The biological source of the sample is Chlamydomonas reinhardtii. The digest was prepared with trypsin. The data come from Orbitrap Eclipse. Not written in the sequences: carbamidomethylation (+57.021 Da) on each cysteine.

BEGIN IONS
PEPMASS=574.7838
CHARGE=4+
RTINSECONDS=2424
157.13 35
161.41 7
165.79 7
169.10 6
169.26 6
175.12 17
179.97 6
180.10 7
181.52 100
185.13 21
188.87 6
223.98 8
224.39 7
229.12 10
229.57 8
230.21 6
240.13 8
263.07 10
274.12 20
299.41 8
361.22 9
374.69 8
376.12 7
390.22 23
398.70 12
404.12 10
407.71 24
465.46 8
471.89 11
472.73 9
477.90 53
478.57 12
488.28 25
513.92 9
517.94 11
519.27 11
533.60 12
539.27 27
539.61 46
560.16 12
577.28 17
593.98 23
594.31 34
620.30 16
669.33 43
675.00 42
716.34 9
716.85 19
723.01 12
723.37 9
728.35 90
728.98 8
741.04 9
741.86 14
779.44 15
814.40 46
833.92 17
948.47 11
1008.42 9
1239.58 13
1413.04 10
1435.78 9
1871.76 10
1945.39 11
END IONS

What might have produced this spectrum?
LCQDLGKELSDEEYKEALR (99%)

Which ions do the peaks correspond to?
y1 (175.12), b2 (274.12), y6++ (390.22), internal-CQD (404.12), b8++ (472.73), y4 (488.28), y8++ (519.27), y15+++ (593.98), y15+++ iso1 (594.31), y10++ (620.30), y17+++ (675.00), y18+++ (728.35), y6 (779.44), y14++ (833.92), y10 (1239.58)

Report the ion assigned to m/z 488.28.
The ion y4 accounts for m/z 488.28: the last 4 residues (EALR), charge 1+.

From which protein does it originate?
EF-hand domain-containing protein (CHLRE_01g016300v5, A0A2K3E5V6), residues 281 to 299.